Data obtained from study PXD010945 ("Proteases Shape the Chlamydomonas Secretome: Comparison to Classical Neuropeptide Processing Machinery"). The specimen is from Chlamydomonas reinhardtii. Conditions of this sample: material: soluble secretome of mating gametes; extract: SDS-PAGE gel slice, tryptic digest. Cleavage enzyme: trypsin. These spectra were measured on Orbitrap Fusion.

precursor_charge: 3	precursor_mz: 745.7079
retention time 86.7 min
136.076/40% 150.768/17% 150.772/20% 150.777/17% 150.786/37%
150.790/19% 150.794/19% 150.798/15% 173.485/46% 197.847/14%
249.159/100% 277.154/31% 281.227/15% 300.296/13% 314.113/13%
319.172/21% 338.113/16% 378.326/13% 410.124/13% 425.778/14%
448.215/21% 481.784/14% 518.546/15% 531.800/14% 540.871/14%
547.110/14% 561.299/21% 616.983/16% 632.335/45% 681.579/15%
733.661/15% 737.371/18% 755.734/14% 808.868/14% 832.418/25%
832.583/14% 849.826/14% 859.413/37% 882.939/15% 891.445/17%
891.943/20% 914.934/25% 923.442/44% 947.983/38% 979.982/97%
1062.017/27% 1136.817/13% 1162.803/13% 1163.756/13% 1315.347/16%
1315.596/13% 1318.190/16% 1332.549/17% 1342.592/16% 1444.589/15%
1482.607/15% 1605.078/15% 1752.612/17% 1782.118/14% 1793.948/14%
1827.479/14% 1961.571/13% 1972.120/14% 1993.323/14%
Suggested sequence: LYIQARPM(+15.99)EDGLAEAIESGR - 0.90
Modifications: oxidation on M8; Chemical formula: C95H155N27O33S; Theoretical neutral mass: 2234.1001 Da; Error: +0.8 ppm; Bond coverage: 8 of 19; From protein: Elongation factor Tu, chloroplastic (CHLRE_12g516200v5, A8JHX9); Residues: 589-608; Neutral mass: 2234.102 Da; Residues the ladder does not order: L1-Y2, A5-L12, A13-E14, S18-R20
Matched peaks: imm(Y) at 136.076, a2 at 249.159, b2 at 277.154, y3 at 319.172, y4 at 448.215, y5 at 561.299, y6 at 632.335, y8 at 832.418, y16^2 at 859.413, y17-CH4SO^2 at 891.445, y17-CH4SO^2 isotope at 891.943, y17-NH3^2 at 914.934, y17^2 at 923.442, y18-CH4SO^2 at 947.983, y18^2 at 979.982